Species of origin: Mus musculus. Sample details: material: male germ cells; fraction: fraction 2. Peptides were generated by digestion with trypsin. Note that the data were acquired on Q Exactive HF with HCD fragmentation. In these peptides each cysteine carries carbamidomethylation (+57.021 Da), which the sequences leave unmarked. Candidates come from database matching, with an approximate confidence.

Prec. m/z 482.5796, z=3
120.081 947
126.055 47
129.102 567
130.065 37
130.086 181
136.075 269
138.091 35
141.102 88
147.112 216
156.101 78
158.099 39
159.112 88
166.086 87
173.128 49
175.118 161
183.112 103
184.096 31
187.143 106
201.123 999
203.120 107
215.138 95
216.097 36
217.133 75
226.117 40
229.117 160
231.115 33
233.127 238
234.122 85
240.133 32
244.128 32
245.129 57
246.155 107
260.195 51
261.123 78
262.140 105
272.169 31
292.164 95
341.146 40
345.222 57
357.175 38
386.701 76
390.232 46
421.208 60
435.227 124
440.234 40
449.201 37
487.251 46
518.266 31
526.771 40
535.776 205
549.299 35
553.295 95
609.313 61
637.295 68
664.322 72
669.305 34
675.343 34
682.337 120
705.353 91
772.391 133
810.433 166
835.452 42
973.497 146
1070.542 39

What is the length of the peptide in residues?
11 residues long.

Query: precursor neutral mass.
The expression (m/z − 1.00728) × 3 evaluates to 1444.717 Da.

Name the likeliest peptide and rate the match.
1) DLFPYKEYKDK (0.99)

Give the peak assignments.
147.112 is y1, 262.140 is y2, 390.232 is y3, 553.295 is y4, 682.337 is y5, 810.433 is y6, 973.497 is y7, 487.251 is y7 2+, 1070.542 is y8, 535.776 is y8 2+, 609.313 is y9 2+, 229.117 is b2, 129.102 is y1-H2O, 130.086 is y1-NH3, 244.128 is y2-H2O, 664.322 is y5-H2O, 526.771 is y8-H2O 2+, 201.123 is a2, 217.133 is int. FP-CO, 233.127 is int. PY-CO, 245.129 is int. FP, 261.123 is int. PY, 292.164 is int. YK, 421.208 is int. YKE, 549.299 is int. KEYK, 120.081 is imm(F), 136.075 is imm(Y)

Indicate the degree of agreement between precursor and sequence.
Theory gives m/z 482.5819; the error is then -4.7 ppm.

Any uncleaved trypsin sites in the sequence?
2 skipped, after K6 and K9.

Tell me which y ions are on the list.
y1, y2, y3, y4, y5, y6, y7, y8 and y9.